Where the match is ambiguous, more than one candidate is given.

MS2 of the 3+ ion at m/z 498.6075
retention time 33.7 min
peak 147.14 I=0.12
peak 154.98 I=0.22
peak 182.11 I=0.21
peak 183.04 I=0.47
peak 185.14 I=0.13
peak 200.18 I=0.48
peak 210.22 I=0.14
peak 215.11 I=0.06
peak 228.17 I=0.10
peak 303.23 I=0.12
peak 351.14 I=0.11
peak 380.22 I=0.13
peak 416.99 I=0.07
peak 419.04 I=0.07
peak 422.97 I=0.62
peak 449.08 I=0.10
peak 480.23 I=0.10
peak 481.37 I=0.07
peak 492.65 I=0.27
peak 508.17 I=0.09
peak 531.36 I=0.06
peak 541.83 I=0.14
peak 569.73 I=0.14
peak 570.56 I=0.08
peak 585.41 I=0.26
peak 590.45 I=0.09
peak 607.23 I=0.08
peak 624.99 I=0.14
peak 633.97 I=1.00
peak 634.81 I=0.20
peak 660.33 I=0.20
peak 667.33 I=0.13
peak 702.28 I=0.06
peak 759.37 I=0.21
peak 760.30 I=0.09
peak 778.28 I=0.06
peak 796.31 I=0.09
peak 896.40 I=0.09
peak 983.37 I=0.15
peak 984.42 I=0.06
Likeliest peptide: QVPSVSHVEIDRK
Match confidence: 99%
Competing matches: none close
Calculated mass: 1492.7998 Da; Protein match: Electron transfer flavoprotein small subunit (HMPREF0389_01597, D6GU07); Residues: 9-21; Taxon: Filifactor alocis; Neutral mass: 1492.801 Da
Peaks accounted for: 633.97 = y11++, 422.97 = y11+++, 200.18 = a2, 585.41 = y10++, 759.37 = y6, 660.33 = y5, 983.37 = y8, 624.99 = y11-H2O++, 541.83 = y9++, 380.22 = y6++, 303.23 = y2, 147.14 = y1, 228.17 = b2, 449.08 = y7++, 896.40 = y7, 760.30 = y6 iso1, 984.42 = y8 iso1, 531.36 = y4

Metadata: Material from Filifactor alocis was analysed. The sample was digested using trypsin. Instrument used: Orbitrap Fusion. Fragmentation used: HCD. Low-resolution MS/MS; allow 0.5 m/z on fragment masses.